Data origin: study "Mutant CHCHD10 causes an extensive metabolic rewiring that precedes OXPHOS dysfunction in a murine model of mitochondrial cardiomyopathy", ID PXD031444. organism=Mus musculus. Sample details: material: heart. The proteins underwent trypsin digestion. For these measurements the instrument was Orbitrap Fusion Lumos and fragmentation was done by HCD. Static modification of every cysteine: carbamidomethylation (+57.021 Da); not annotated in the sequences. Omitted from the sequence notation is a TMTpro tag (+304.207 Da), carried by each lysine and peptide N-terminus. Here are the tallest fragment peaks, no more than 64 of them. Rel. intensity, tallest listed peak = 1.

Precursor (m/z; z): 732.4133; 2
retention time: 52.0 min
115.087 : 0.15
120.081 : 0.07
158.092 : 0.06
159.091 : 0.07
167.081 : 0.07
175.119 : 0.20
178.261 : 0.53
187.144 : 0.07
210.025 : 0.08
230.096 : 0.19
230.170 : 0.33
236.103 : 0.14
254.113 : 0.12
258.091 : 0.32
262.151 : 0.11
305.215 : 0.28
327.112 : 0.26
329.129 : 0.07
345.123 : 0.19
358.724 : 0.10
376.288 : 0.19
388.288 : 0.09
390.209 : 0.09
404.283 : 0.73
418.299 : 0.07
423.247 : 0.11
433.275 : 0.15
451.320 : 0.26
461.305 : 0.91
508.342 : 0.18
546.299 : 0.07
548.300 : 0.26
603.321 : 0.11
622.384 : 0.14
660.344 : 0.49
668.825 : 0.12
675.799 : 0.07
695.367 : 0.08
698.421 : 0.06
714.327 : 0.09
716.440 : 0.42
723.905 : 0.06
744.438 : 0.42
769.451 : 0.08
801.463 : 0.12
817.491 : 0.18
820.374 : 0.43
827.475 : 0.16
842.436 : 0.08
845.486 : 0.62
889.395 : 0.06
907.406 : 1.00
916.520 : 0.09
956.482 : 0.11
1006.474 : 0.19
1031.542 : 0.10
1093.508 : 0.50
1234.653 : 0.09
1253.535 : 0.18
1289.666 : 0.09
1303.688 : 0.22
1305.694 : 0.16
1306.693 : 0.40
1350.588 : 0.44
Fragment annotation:
305.215 → cleaved tag
548.300 → b2
451.320 → y1
508.342 → y2
433.275 → b1
622.384 → y3
956.482 → b5
1031.542 → y6
916.520 → y5
695.367 → b3
842.436 → b4
769.451 → y4
120.081 → Imm-F
Suggested sequence: QDFFNGK (prob. 90%)
Theoretical neutral mass: 1462.8066 Da | Cleavages seen: 6 of 6 | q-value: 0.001 | Observed mass: 1462.812 Da | Cleavage: one end was not made by the enzyme